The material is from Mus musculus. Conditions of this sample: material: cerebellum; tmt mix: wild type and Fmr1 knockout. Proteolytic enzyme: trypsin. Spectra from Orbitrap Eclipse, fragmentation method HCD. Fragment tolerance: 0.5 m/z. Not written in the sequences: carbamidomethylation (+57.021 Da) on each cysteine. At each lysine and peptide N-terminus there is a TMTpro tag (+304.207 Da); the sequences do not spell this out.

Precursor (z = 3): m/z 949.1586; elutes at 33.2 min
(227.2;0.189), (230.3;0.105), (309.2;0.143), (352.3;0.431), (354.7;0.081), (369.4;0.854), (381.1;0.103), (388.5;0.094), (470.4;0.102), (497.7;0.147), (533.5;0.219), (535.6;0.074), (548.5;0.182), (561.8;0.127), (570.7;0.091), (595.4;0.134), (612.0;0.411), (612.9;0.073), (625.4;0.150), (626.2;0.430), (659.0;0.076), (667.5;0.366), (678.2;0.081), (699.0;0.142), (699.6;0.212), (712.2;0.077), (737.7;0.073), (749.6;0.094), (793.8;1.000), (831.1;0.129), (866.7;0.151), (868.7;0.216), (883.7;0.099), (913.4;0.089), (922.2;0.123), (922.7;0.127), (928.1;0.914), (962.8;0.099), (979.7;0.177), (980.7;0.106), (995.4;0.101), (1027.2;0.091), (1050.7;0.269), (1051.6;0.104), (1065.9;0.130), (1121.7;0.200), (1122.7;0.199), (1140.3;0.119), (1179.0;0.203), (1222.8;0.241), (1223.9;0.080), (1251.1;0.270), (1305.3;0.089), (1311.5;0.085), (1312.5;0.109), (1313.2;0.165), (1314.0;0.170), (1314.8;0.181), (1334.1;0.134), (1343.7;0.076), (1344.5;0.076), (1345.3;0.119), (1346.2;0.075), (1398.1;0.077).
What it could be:
- KEQAGQM[+15.9949]PETAAGEPTPEPPR (high)
Modified residues: oxidation on M7; Formula: C109[13C]14H199N29[15N]4O41S; Precursor mass error: -1.2 ppm; Share of listed intensity explained: 53%; Taxon: Mus musculus; Precursor neutral mass: 2844.454 Da; Stretches of unproven order: Q3-A4, G5-Q6, P8-E9, P15-T16, P17-E18, P19-R21
Assignments:
(227.2;0.189) [?], (230.3;0.105) [?], (309.2;0.143) [?], (352.3;0.431) [y3-NH3], (354.7;0.081) [?], (369.4;0.854) [y3], (381.1;0.103) [?], (388.5;0.094) [?], (470.4;0.102) [?], (497.7;0.147) [?], (533.5;0.219) [b4^2+], (535.6;0.074) [?], (548.5;0.182) [?], (561.8;0.127) [?], (570.7;0.091) [?], (595.4;0.134) [y5], (612.0;0.411) [y12^2+], (612.9;0.073) [?], (625.4;0.150) [?], (626.2;0.430) [b6^2+], (659.0;0.076) [?], (667.5;0.366) [y13-H2O^2+], (678.2;0.081) [?], (699.0;0.142) [?], (699.6;0.212) [b7^2+], (712.2;0.077) [?], (737.7;0.073) [b1], (749.6;0.094) [?], (793.8;1.000) [y7], (831.1;0.129) [?], (866.7;0.151) [b2], (868.7;0.216) [?], (883.7;0.099) [?], (913.4;0.089) [?], (922.2;0.123) [?], (922.7;0.127) [y8], (928.1;0.914) [?], (962.8;0.099) [b13^2+], (979.7;0.177) [y9], (980.7;0.106) [y9 iso1], (995.4;0.101) [?], (1027.2;0.091) [b14^2+], (1050.7;0.269) [y10], (1051.6;0.104) [y10 iso1], (1065.9;0.130) [b4], (1121.7;0.200) [y11], (1122.7;0.199) [?], (1140.3;0.119) [?], (1179.0;0.203) [?], (1222.8;0.241) [y12], (1223.9;0.080) [y12 iso1], (1251.1;0.270) [b6], (1305.3;0.089) [?], (1311.5;0.085) [?], (1312.5;0.109) [?], (1313.2;0.165) [?], (1314.0;0.170) [?], (1314.8;0.181) [?], (1334.1;0.134) [?], (1343.7;0.076) [?], (1344.5;0.076) [?], (1345.3;0.119) [?], (1346.2;0.075) [?], (1398.1;0.077) [b7].